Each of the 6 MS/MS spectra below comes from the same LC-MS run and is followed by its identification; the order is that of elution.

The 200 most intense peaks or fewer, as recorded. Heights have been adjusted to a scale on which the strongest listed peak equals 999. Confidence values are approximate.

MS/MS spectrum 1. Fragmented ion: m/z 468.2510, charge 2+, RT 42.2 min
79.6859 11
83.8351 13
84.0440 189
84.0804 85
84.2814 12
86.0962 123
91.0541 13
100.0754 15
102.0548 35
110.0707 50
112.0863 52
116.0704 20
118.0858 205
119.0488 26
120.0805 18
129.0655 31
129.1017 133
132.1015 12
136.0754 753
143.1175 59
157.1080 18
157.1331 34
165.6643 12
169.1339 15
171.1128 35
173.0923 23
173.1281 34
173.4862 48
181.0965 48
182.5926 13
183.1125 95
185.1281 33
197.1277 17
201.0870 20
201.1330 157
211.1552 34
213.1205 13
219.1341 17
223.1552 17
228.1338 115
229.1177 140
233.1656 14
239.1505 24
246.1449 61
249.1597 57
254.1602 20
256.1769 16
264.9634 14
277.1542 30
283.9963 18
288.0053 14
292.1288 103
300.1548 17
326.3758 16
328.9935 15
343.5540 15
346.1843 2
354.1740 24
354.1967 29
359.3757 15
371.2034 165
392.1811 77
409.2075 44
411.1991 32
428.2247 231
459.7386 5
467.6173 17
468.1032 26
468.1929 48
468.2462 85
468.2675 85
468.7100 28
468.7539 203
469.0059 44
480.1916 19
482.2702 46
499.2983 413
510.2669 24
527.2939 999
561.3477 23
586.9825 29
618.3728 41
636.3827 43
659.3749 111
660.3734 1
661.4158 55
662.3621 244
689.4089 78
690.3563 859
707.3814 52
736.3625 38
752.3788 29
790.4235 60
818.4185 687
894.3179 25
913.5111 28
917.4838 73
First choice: RVDGVYQV
Probability: 0.99
Protein: UDP-N-acetylhexosamine pyrophosphorylase (UAP1, Q16222)
Species: Homo sapiens
Explained peaks: y1 = 118.0858, y2 = 246.1449, y3 = 409.2075, b2 = 256.1769, b3 = 371.2034, b4 = 428.2247, b5 = 527.2939, b6 = 690.3563, b7 = 818.4185, y1-H2O = 100.0754, y2-H2O = 228.1338, y2-NH3 = 229.1177, y3-NH3 = 392.1811, b2-NH3 = 239.1505, b3-NH3 = 354.1740, b4-NH3 = 411.1991, b5-NH3 = 510.2669, a5 = 499.2983, a6 = 662.3621, a7 = 790.4235, precursor-NH3++ = 459.7386, internal-YQ = 292.1288, immonium Q-NH3 = 84.0440, immonium R-NH3 = 112.0863, immonium Y = 136.0754

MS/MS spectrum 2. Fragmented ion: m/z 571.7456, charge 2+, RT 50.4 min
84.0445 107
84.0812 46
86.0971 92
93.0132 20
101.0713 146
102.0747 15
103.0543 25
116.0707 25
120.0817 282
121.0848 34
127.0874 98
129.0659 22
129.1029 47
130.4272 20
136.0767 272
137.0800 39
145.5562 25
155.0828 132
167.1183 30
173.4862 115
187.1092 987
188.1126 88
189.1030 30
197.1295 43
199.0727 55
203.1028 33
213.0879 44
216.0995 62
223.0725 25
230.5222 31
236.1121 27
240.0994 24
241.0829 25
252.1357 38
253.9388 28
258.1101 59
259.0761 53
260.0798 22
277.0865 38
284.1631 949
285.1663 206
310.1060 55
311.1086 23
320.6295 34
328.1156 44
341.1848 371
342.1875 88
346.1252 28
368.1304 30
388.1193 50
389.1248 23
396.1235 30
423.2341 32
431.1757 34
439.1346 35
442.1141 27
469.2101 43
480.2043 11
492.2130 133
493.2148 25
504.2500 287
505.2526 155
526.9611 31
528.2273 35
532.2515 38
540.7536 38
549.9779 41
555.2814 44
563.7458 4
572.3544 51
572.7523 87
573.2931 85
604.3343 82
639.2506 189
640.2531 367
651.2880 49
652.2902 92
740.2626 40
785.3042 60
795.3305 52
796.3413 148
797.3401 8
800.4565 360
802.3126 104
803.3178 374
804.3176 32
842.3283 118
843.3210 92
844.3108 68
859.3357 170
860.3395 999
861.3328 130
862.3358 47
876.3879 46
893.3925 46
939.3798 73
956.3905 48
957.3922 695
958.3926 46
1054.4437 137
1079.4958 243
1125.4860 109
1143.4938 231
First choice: FSQEM[+15.9949]YGPPA
Probability: 0.99
Protein: E3 SUMO-protein ligase RanBP2 (RANBP2, P49792)
Species: Homo sapiens
Explained peaks: y2 = 187.1092, y3 = 284.1631, y4 = 341.1848, y5 = 504.2500, y6 = 651.2880, b4 = 492.2130, b5 = 639.2506, b6 = 802.3126, b7 = 859.3357, b8 = 956.3905, internal-GPP = 252.1357, internal-M[+15.9949]YG = 368.1304, immonium E-H2O = 84.0445, immonium Q = 101.0713, immonium F = 120.0817, immonium Y = 136.0767, immonium Q M+1 = 102.0747, immonium F M+1 = 121.0848, immonium Y M+1 = 137.0800, y2 M+1 = 188.1126, y3 M+1 = 285.1663, y4 M+1 = 342.1875, b4 M+1 = 493.2148, y5 M+1 = 505.2526

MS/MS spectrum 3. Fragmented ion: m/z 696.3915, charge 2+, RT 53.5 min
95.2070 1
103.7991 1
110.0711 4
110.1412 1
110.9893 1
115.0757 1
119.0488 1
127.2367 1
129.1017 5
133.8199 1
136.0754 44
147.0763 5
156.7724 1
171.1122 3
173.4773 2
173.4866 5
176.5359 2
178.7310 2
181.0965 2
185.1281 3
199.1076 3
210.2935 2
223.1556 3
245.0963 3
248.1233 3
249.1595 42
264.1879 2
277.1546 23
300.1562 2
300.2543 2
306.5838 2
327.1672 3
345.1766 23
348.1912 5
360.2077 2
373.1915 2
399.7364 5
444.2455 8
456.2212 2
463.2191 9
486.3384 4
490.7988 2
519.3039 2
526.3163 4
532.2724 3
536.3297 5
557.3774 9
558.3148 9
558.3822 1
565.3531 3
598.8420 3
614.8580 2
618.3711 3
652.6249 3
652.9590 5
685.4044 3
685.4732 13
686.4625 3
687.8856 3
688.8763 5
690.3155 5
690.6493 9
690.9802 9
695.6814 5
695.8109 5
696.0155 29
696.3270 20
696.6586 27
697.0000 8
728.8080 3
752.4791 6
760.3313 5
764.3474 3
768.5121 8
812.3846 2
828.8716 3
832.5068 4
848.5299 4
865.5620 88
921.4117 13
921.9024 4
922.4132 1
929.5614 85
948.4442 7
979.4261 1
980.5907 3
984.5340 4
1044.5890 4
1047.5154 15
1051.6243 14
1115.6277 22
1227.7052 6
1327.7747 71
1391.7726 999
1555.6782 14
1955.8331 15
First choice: YLADPM[+15.9949]KARVVL
Probability: 0.90
Protein: Signal recognition particle 9 kDa protein (SRP9, P49458)
Species: Homo sapiens
Explained peaks: y4 = 486.3384, y5 = 557.3774, y6 = 685.4732, y7 = 832.5068, y8 = 929.5614, y9 = 1044.5890, y10 = 1115.6277, y10++ = 558.3148, y11++ = 614.8580, b2 = 277.1546, b3 = 348.1912, b4 = 463.2191, y7-CH4SO = 768.5121, y8-CH4SO = 865.5620, y9-CH4SO = 980.5907, y10-CH4SO = 1051.6243, y10-CH4SO++ = 526.3163, a2 = 249.1595, precursor-NH3++ = 687.8856, precursor = 1391.7726, immonium Y = 136.0754, y5 M+1 = 558.3822

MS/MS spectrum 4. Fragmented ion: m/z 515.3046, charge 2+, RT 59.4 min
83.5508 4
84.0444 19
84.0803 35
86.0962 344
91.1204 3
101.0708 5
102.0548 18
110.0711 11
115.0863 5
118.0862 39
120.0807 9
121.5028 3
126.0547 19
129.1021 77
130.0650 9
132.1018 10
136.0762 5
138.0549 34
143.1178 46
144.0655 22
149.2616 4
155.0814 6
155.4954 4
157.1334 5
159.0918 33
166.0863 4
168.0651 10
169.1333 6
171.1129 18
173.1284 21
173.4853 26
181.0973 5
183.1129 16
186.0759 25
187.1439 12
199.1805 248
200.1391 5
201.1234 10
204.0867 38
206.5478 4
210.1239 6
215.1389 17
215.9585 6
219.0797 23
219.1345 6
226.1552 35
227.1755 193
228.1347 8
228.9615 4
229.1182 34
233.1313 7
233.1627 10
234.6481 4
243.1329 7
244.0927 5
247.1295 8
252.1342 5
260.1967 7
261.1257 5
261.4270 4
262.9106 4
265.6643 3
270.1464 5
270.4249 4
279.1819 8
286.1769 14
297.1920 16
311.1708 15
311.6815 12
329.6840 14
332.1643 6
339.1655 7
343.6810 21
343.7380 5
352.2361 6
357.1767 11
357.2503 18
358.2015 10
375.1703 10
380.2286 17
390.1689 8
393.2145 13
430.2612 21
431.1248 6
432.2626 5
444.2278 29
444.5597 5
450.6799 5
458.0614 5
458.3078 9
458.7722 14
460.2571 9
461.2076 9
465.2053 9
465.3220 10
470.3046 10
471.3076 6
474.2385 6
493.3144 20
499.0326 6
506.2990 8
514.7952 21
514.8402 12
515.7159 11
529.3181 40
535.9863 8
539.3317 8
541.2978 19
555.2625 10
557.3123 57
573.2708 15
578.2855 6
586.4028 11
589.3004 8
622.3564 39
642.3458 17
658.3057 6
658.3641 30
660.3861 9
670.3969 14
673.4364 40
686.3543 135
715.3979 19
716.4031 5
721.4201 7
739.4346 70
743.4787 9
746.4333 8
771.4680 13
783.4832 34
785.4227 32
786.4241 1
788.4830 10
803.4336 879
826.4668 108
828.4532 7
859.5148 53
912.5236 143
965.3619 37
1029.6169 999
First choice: LLPKAM[+15.9949]IEV
Probability: 0.90
Protein: Golgi-specific brefeldin A-resistance guanine nucleotide exchange factor 1 (GBF1, Q92538)
Species: Homo sapiens
Explained peaks: y1 = 118.0862, y2 = 247.1295, y5 = 578.2855, y7 = 803.4336, b2 = 227.1755, b6 = 670.3969, b7 = 783.4832, b8 = 912.5236, y2-H2O = 229.1182, y7-CH4SO = 739.4346, y7-H2O = 785.4227, y7-H2O++ = 393.2145, a2 = 199.1805, precursor-H2O++ = 506.2990, internal-KA = 200.1391, internal-IE-CO = 215.1389, internal-AM[+15.9949] = 219.0797, internal-PK = 226.1552, internal-M[+15.9949]I-CO = 233.1313, internal-IE = 243.1329, internal-M[+15.9949]I = 261.1257, internal-PKA = 297.1920, internal-AM[+15.9949]I = 332.1643, internal-M[+15.9949]IE = 390.1689, internal-PKAM[+15.9949] = 444.2278, internal-KAM[+15.9949]I = 460.2571, internal-AM[+15.9949]IE = 461.2076, internal-PKAM[+15.9949]I = 557.3123, internal-PKAM[+15.9949]IE = 686.3543, immonium E-H2O = 84.0444, immonium K-NH3 = 84.0803, immonium L/I = 86.0962, immonium E = 102.0548, y7-H2O M+1 = 786.4241

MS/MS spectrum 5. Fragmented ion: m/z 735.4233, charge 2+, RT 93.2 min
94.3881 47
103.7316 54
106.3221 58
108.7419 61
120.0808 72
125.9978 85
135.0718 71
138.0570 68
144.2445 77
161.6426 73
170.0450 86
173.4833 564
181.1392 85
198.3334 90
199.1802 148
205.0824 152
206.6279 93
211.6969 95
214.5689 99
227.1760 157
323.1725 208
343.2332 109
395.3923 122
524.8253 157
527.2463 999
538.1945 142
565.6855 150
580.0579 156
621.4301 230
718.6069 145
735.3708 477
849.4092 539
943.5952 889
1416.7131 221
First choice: LLLAPLPPGAPPGADA
Probability: 0.90
Protein: Procollagen galactosyltransferase 1 (COLGALT1, Q8NBJ5)
Species: Homo sapiens
Explained peaks: y2 = 205.0824, y6 = 527.2463, y10 = 849.4092, b2 = 227.1760, b6 = 621.4301, b10 = 943.5952, a2 = 199.1802, internal-PPGA = 323.1725

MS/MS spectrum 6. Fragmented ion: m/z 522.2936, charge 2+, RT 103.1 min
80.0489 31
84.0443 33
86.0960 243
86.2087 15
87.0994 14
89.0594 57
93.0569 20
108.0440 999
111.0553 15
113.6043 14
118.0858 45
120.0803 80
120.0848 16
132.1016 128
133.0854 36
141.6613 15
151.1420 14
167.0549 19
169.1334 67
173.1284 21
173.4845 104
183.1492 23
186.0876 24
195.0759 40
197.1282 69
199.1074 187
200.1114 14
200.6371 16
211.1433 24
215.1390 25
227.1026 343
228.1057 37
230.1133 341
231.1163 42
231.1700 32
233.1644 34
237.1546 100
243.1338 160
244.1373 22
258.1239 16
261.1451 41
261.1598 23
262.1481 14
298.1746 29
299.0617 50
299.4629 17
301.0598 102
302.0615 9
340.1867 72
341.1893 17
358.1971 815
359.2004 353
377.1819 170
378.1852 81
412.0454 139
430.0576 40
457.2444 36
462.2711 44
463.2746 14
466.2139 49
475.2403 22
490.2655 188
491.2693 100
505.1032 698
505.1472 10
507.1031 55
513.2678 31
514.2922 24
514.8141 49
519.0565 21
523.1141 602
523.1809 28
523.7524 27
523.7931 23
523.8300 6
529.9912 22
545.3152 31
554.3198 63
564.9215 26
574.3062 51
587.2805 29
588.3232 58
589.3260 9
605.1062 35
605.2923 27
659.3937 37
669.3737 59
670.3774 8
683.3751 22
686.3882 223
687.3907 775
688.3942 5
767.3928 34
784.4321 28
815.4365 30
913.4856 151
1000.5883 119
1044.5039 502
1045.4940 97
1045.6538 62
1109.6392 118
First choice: TQFLPVPEL
Probability: 0.99
Protein: DNA-dependent protein kinase catalytic subunit (PRKDC, P78527)
Species: Homo sapiens
Explained peaks: y1 = 132.1016, y2 = 261.1451, y3 = 358.1971, y5 = 554.3198, b2 = 230.1133, b3 = 377.1819, b4 = 490.2655, b6 = 686.3882, y2-H2O = 243.1338, y3-H2O = 340.1867, a4 = 462.2711, immonium E-H2O = 84.0443, immonium L/I = 86.0960, immonium F = 120.0803, immonium L/I M+1 = 87.0994, b2 M+1 = 231.1163, y2-H2O M+1 = 244.1373, y2 M+1 = 262.1481, y3-H2O M+1 = 341.1893, y3 M+1 = 359.2004, b3 M+1 = 378.1852, a4 M+1 = 463.2746, b4 M+1 = 491.2693

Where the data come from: Sampled organism(s): Homo sapiens. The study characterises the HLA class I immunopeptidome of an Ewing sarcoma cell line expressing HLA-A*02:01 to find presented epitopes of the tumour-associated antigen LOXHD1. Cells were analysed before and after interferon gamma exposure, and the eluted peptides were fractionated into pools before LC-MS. Sample details: run type: fraction series; strain: SK-N-MC expressing HLA-A*02:01; material: cells; health: Ewing sarcoma; treatment: untreated; extract: HLA class I peptides (bb7.2 immunoprecipitation); fraction: 5. Prep note: protease digestion skipped. Instrument | Orbitrap Fusion.